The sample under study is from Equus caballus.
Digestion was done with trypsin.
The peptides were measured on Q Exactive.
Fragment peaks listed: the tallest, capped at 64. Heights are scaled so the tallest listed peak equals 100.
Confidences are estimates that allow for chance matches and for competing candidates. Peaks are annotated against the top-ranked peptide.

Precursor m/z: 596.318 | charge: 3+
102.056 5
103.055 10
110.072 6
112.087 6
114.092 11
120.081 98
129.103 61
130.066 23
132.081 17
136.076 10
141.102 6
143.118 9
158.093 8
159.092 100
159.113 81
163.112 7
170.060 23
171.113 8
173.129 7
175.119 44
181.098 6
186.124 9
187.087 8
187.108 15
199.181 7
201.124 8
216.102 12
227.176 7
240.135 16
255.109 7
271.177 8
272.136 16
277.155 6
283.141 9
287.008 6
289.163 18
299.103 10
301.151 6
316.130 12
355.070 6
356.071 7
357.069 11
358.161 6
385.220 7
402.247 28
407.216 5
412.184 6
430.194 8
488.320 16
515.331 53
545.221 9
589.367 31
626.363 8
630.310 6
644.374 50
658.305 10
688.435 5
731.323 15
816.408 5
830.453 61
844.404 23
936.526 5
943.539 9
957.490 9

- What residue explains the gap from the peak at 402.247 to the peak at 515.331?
  The match is leucine or isoleucine (L/I): gap 113.084, residue mass 113.084.

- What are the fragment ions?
  m/z 175.12: y1+ +R
m/z 289.16: y2+ +N
m/z 402.25: y3+ +L
m/z 515.33: y4+ +L
m/z 644.37: y5+ +E
m/z 830.45: y6+ +W
m/z 943.54: y7+ +I
m/z 187.11: b2+ +SV
m/z 731.32: b7+
m/z 844.40: b8+ +L
m/z 957.49: b9+ +I
m/z 158.09: y1-NH3+
m/z 272.14: y2-NH3+
m/z 385.22: y3-NH3+
m/z 626.36: y5-H2O+
m/z 407.22: y6-NH3++
m/z 159.11: a2+
m/z 816.41: a8+
m/z 186.12: internal-GK
m/z 199.18: internal-LI-CO
m/z 227.18: internal-LI
m/z 301.15: internal-DGK
m/z 316.13: internal-WE
m/z 358.16: internal-EDL
m/z 430.19: internal-DGKE
m/z 102.06: E immonium
m/z 112.09: R-NH3 immonium
m/z 159.09: W immonium

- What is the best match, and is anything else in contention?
  * SVDGKEDLIWELLNR | 0.99

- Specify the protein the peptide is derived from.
  Transferrin (TF, F6PKE1), residues 230 to 244.

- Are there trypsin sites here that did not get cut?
  No cut occurred after K5, so the count is 1.